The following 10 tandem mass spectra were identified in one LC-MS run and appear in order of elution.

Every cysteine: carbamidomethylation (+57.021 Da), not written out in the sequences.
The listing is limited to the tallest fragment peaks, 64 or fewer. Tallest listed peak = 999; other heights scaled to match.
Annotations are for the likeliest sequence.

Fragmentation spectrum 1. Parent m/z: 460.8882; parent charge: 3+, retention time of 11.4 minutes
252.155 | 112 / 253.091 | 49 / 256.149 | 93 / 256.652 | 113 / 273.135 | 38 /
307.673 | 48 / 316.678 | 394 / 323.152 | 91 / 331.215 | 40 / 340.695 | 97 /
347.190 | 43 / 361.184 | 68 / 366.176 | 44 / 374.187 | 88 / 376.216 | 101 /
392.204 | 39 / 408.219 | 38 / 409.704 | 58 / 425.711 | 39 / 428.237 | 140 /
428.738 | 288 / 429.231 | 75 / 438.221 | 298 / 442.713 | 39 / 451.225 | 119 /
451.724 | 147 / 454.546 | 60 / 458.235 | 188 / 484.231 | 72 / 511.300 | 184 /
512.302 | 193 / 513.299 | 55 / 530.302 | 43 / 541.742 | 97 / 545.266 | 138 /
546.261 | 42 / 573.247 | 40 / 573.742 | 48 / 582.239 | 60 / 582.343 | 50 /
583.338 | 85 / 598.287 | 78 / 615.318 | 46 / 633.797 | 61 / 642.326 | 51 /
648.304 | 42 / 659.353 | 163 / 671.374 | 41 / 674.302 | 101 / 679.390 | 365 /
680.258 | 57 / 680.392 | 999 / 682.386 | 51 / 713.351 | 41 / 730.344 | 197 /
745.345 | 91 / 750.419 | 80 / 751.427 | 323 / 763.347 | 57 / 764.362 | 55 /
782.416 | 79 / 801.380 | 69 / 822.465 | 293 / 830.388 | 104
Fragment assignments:
458.235 → y4
545.266 → y5
830.388 → y8
674.302 → y6
541.742 → y10(2+)
598.287 → y11(2+)
484.231 → y9(2+)
361.184 → y3
633.797 → y12(2+)
273.135 → y5(2+)
Match: NAIDHGVESPDAR [fairly confident, 90%]
Calculated monoisotopic mass: 1379.6430 Da
Explained intensity: 13%
Backbone bonds with an ion: 9 of 12

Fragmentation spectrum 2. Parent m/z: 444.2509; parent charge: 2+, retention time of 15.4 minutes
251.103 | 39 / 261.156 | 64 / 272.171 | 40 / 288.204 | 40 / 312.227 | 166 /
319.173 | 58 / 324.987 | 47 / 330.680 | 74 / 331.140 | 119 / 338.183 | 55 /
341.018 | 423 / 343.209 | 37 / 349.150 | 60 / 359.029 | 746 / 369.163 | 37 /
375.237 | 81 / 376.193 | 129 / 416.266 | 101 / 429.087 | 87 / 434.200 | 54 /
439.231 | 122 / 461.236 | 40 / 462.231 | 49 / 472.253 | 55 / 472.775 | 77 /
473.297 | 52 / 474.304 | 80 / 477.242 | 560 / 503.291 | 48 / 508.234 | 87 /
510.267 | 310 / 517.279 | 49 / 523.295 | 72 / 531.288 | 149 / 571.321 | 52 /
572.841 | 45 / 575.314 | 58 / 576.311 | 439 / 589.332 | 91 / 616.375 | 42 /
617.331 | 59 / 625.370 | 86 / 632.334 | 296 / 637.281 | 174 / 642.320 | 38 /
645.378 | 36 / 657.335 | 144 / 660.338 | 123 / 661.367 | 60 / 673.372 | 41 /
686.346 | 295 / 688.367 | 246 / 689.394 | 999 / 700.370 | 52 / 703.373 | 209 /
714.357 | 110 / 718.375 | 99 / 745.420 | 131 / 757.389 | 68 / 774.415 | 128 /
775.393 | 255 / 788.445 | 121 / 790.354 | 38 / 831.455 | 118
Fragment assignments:
632.334 → y6
531.288 → y5
745.420 → y7
416.266 → y4
288.204 → y2
Match: AALTDGAIR [fairly confident, 90%]
Calculated monoisotopic mass: 886.4872 Da
Explained intensity: 8%
Backbone bonds with an ion: 5 of 8
Likely co-fragmented peptide: ANVTLLEKENAK, charge 3, m/z 443.92; its peaks: y4 461.236, y5 589.332, y6 718.375, y7 831.455

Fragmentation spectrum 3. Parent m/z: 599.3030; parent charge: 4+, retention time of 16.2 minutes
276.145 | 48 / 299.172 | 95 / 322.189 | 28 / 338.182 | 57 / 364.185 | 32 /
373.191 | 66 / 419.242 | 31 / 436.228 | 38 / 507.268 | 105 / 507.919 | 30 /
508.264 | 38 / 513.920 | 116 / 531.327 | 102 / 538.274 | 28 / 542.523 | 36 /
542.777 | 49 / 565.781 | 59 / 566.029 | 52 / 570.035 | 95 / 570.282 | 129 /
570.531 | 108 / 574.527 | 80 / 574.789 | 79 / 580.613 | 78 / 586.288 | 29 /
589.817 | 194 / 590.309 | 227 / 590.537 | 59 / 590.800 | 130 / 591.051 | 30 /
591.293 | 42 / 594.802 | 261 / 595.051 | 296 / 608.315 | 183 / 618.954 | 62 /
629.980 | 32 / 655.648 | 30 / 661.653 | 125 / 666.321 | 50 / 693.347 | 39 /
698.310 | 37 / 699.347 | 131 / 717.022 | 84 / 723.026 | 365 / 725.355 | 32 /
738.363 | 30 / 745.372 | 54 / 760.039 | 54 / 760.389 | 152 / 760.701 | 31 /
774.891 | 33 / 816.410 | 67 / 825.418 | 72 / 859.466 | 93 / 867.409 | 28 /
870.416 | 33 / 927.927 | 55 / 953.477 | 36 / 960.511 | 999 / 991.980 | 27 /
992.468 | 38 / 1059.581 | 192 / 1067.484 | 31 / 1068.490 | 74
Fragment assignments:
723.026 → y19(3+)
595.051 → prec-NH3(4+)
594.802 → prec-H2O(4+)
590.309 → y5-H2O
608.315 → y5
699.347 → y18(3+)
661.653 → y17(3+)
513.920 → y13(3+)
507.268 → y4
299.172 → b3
580.613 → y15(3+)
825.418 → b15(2+)
816.410 → b15-H2O(2+)
373.191 → y6(2+)
618.954 → y16(3+)
927.927 → y16(2+)
745.372 → y6
542.777 → y19(4+) isotope
591.293 → y5-NH3
436.228 → y3
542.523 → y19(4+)
870.416 → y15(2+)
774.891 → b14(2+)
629.980 → b17(3+)
364.185 → y6-H2O(2+)
725.355 → b13(2+)
991.980 → y17(2+)
Match: VQALKDAEHRGDEVTHTAFNR [confident, 99%]
Calculated monoisotopic mass: 2393.1836 Da
Explained intensity: 44%
Backbone bonds with an ion: 12 of 20
Likely co-fragmented peptide: HVTVNDLSVGR, charge 2, m/z 598.82; its peaks: b3 338.182, y5 531.327, b6 666.321, y8 859.466, y9 960.511, y10 1059.581

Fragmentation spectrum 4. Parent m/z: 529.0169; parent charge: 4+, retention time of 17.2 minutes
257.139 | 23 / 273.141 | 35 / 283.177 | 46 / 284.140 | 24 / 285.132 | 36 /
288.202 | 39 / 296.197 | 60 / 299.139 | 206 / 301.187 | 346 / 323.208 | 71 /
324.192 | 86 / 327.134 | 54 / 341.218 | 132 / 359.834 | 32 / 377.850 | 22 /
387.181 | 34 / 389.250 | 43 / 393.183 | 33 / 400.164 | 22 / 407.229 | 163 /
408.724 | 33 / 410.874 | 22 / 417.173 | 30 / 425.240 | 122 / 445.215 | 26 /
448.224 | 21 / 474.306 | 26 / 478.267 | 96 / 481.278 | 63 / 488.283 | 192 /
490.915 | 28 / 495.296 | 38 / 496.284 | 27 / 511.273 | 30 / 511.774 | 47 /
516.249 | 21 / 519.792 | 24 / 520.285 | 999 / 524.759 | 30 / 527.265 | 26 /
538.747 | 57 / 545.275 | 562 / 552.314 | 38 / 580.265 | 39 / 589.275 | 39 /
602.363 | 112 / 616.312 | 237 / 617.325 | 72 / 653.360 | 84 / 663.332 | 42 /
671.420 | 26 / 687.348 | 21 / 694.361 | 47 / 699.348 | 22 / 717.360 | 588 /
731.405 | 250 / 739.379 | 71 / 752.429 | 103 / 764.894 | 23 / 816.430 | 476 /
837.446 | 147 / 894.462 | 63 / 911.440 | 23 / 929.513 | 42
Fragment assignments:
837.446 → y7
538.747 → b10(2+)
389.250 → y3
288.202 → y2
589.275 → b11(2+)
580.265 → b11-H2O(2+)
285.132 → b2
393.183 → b11(3+)
524.759 → prec-NH3(4+)
445.215 → b13(3+)
284.140 → b5-H2O(2+)
764.894 → y14(2+)
257.139 → a2
400.164 → b3
Match: HFDGKPEGAHTVGYEVTLR [fairly confident, 90%]
Calculated monoisotopic mass: 2112.0389 Da
Explained intensity: 9%
Backbone bonds with an ion: 9 of 18
Likely co-fragmented peptide: QLVTAPM[Oxidation]PGK, charge 2, m/z 529.29; its peaks: y3 301.187, b3 341.218, y4 448.224, y5 545.275, y6 616.312, y7 717.360, y8 816.430, y9 929.513

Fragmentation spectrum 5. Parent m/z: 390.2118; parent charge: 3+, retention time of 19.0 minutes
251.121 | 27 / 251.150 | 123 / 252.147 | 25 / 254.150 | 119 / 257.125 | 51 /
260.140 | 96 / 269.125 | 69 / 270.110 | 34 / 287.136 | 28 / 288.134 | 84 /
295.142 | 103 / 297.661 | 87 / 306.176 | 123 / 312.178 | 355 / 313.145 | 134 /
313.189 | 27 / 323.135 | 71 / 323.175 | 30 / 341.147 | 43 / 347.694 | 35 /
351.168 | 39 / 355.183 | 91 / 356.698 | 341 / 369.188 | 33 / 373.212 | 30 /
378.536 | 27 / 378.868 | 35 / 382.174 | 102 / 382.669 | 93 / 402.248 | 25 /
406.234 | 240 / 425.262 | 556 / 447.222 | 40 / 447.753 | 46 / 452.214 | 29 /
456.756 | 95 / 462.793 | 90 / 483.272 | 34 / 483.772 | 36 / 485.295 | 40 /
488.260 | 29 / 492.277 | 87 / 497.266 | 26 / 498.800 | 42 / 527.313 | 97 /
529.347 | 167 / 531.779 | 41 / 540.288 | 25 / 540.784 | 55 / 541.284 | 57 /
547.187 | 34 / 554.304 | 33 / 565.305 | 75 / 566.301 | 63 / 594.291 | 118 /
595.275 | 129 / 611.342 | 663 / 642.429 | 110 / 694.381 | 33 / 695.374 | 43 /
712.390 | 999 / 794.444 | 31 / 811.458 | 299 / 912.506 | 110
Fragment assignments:
712.390 → y5
611.342 → y4
425.262 → y3
312.178 → y2
356.698 → y5(2+)
811.458 → y6
406.234 → y6(2+)
306.176 → y4(2+)
251.150 → internal-LH
912.506 → y7
260.140 → internal-TW-CO
456.756 → y7(2+)
492.277 → y8(2+)
297.661 → y4-NH3(2+)
288.134 → internal-TW
269.125 → internal-NAT-H2O
541.284 → y9-NH3(2+) isotope
540.784 → y9-NH3(2+)
257.125 → b3
447.753 → y7-H2O(2+)
341.147 → b4-NH3
483.772 → y8-H2O(2+) isotope
347.694 → y5-H2O(2+)
483.272 → y8-H2O(2+)
694.381 → y5-H2O
287.136 → internal-NAT
Match: ANATVTWLHR [confident, 99%]
Calculated monoisotopic mass: 1167.6149 Da
Explained intensity: 67%
Backbone bonds with an ion: 7 of 9

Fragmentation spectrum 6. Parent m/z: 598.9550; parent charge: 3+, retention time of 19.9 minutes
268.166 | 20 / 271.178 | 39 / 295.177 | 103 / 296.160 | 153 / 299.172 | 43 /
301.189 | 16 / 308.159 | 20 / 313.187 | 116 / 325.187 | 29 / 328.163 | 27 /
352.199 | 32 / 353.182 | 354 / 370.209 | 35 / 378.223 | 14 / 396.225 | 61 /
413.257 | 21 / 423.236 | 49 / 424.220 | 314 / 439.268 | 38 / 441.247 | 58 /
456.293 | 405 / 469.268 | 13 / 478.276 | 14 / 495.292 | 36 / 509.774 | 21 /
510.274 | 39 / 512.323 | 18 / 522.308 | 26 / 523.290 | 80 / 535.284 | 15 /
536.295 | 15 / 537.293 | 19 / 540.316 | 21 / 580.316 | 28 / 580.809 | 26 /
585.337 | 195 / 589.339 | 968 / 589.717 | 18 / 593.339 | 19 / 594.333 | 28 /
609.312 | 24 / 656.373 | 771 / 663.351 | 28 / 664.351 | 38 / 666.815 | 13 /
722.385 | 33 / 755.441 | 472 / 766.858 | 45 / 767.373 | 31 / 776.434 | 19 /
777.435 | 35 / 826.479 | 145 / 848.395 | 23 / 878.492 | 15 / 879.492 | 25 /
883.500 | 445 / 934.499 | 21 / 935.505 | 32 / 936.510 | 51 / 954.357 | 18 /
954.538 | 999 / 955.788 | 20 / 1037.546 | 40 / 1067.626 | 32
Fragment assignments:
766.858 → y14(2+)
370.209 → y4-H2O
609.312 → y11(2+)
848.395 → y15(2+)
301.189 → y3
666.815 → y12(2+)
Match: VYAEDPSRNFMPSPGK [fairly confident, 90%]
Calculated monoisotopic mass: 1793.8407 Da
Explained intensity: 2%
Backbone bonds with an ion: 5 of 15
Likely co-fragmented peptide: QIAGAVAEPALR, charge 2, m/z 598.34; its peaks: b3 313.187, b5 441.247, y4 456.293, b6 540.316, y5 585.337, y6 656.373, y7 755.441, y8 826.479, y9 883.500, y10 954.538, y11 1067.626

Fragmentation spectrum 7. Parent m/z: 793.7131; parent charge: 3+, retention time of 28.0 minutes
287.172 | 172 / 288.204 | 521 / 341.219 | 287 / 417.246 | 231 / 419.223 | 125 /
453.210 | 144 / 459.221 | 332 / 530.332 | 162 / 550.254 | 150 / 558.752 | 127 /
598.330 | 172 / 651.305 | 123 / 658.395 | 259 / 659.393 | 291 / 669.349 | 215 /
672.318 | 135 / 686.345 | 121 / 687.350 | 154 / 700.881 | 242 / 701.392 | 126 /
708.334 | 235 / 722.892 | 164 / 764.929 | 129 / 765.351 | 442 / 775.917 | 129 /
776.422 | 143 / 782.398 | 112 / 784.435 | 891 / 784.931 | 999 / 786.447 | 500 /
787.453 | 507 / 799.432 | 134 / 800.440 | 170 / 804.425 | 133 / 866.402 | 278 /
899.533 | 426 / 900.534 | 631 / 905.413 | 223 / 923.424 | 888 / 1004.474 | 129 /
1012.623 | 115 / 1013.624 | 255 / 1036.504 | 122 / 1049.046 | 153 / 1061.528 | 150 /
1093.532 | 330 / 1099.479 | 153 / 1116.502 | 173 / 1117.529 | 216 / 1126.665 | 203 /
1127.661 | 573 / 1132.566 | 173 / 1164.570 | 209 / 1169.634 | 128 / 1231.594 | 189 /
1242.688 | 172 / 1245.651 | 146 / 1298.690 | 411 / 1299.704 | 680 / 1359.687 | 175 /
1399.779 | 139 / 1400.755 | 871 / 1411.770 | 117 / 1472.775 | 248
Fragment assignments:
923.424 → y11
765.351 → y9
1093.532 → y13
341.219 → internal-VAGL
866.402 → y10
708.334 → y8
905.413 → y11-H2O
1117.529 → y23-NH3(2+)
1164.570 → y14
1116.502 → b9
1099.479 → b9-NH3
453.210 → y11-H2O(2+)
672.318 → b12(2+)
558.752 → b9(2+)
419.223 → y5
651.305 → y7
1036.504 → y12
Match: QTEGKFDYFVAGLGTGGTMSGAGK [fairly confident, 90%]
Calculated monoisotopic mass: 2378.1213 Da
Explained intensity: 24%
Backbone bonds with an ion: 10 of 23
Likely co-fragmented peptide: GKTGDNLLQQLELR, charge 2, m/z 792.94; its peaks: b3 287.172, y2 288.204, y3 417.246, b5 459.221, y4 530.332, b7 686.345, y6 786.447, b8 799.432, y7 899.533

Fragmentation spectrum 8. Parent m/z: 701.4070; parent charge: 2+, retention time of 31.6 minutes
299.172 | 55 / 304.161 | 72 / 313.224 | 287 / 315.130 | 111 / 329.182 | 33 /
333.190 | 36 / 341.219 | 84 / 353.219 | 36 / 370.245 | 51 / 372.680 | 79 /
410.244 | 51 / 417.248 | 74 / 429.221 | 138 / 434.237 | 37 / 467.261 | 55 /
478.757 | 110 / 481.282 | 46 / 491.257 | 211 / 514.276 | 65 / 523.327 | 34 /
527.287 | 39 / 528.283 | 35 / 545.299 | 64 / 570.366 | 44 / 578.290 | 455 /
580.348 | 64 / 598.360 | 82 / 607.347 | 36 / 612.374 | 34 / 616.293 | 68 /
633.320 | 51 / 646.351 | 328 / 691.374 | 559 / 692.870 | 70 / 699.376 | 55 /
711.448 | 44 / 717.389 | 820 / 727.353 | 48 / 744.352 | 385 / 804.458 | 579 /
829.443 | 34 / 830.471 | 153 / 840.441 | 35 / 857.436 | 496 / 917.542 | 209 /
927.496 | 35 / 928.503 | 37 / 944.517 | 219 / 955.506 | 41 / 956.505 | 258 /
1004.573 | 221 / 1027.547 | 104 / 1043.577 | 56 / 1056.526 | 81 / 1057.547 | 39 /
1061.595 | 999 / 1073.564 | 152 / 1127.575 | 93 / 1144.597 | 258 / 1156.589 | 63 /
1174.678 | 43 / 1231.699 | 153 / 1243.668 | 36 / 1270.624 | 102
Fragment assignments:
1061.595 → y11
804.458 → y8
691.374 → y7
578.290 → y6
313.224 → a4
1004.573 → y10
491.257 → y5
917.542 → y9
1231.699 → y13
341.219 → b4
598.360 → b7
580.348 → b7-H2O
1043.577 → y11-H2O
467.261 → b6-H2O
299.172 → internal-AGIG
1174.678 → y12
434.237 → y4
333.190 → y3
607.347 → y13-H2O(2+)
Match: VAGIGSLLLSGTSAR [confident, 99%]
Calculated monoisotopic mass: 1400.7987 Da
Explained intensity: 45%
Backbone bonds with an ion: 11 of 14
Likely co-fragmented peptide: KAETDAQLVAENIATQLER, charge 3, m/z 700.70; its peaks: y2 304.161, b3 329.182, y3 417.248, b6 616.293, y5 646.351, y6 717.389, b7 744.352, y7 830.471, b8 857.436, y8 944.517, b9 956.505, b10 1027.547, y9 1073.564, y10 1144.597, b11 1156.589, y11 1243.668, b12 1270.624

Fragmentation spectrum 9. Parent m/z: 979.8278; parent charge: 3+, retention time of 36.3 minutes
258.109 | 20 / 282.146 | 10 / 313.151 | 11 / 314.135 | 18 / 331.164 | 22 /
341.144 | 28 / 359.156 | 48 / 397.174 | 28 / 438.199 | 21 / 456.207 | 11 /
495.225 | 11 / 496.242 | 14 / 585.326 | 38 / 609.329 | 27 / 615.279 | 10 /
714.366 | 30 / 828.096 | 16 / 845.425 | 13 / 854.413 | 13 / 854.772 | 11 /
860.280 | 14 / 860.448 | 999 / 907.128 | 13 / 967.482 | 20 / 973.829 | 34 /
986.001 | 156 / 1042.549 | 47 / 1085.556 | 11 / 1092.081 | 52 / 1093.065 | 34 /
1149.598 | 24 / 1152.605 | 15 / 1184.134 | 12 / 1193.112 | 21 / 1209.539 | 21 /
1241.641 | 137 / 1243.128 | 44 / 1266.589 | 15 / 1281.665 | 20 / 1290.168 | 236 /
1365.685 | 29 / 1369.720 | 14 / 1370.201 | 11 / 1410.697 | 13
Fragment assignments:
1290.168 → y23(2+)
986.001 → y17(2+)
1241.641 → y22(2+)
1092.081 → y19(2+)
359.156 → b4
1042.549 → y18(2+)
585.326 → y5
973.829 → prec-H2O(3+)
714.366 → y12(2+)
397.174 → internal-PPSD
341.144 → b4-H2O
609.329 → internal-PPSDVI
1149.598 → y20(2+)
331.164 → a4
438.199 → b5-H2O
1193.112 → y21(2+)
967.482 → b10
258.109 → b3
1281.665 → y11-NH3
314.135 → internal-SPE
1152.605 → y10-NH3
496.242 → internal-PPSDV
1410.697 → y12-NH3
845.425 → y14(2+)
456.207 → b5
282.146 → internal-PPS
Match: AEGTPPSDVIPALFDEEPRFPSPEIAR [fairly confident, 90%]
Calculated monoisotopic mass: 2936.4556 Da
Explained intensity: 46%
Backbone bonds with an ion: 11 of 26

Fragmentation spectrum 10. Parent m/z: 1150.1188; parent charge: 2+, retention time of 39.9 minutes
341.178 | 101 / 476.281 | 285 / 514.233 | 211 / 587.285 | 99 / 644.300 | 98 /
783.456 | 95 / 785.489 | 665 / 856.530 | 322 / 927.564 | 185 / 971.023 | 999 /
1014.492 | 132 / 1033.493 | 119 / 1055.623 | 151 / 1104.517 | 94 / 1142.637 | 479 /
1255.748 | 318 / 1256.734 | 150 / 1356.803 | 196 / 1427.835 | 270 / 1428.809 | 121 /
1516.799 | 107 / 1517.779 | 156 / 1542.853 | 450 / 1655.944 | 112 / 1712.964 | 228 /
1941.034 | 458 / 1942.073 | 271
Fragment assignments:
971.023 → y19(2+)
785.489 → y7
1142.637 → y11
1941.034 → y19
1542.853 → y15
856.530 → y8
1255.748 → y12
476.281 → y4
1427.835 → y14
1712.964 → y17
514.233 → internal-PMGLD
1356.803 → y13
927.564 → y9
1055.623 → y10
1655.944 → y16
341.178 → b4-H2O
587.285 → b6
644.300 → b7
Match: TGSLPMGLDATLSQAAPLVTSLR [confident, 99%]
Calculated monoisotopic mass: 2298.2253 Da
Explained intensity: 82%
Backbone bonds with an ion: 13 of 22

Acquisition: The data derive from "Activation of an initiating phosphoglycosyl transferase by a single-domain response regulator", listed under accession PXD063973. Taxonomy: Myxococcus xanthus DK 1622. Sample conditions: strain: DK1622 background; material: cells. Peptides were generated by digestion with trypsin. Fragmentation was carried out by HCD, with Orbitrap Exploris 480 as the instrument.